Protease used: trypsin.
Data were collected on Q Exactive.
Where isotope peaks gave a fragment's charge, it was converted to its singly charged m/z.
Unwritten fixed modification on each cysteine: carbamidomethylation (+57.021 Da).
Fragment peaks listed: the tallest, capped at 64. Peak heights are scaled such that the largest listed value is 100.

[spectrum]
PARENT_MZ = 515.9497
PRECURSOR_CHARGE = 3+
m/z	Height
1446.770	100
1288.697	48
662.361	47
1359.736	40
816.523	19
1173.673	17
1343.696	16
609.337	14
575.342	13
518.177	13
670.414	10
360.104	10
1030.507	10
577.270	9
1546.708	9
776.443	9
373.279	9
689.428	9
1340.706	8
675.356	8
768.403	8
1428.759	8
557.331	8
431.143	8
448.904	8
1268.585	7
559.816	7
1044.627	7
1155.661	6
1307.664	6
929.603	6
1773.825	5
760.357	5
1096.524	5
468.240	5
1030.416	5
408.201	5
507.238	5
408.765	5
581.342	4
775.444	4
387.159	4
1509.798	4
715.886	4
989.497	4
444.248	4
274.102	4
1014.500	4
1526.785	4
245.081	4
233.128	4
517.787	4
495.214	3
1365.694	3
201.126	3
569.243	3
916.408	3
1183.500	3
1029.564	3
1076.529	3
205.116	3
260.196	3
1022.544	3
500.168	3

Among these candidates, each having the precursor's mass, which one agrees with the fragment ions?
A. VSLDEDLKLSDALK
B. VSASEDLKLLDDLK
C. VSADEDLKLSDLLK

C, peptide VSADEDLKLSDLLK. b and y ions with a match: 3 for A, 4 for B and 11 for C.

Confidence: 0.99
Peak assignments: 260.196 is y2; 274.102 is internal SAD; 360.104 is internal DED; 373.279 is y3; 408.765 is y7(2+); 431.143 is internal ADED; 444.248 is internal KLSD; 557.331 is y5-H2O; 575.342 is y5; 670.414 is y6-H2O; 816.523 is y7; 929.603 is y8; 1044.627 is y9; 1155.661 is y10-H2O; 1173.673 is y10; 1288.697 is y11; 1359.736 is y12; 1428.759 is y13-H2O; 1446.770 is y13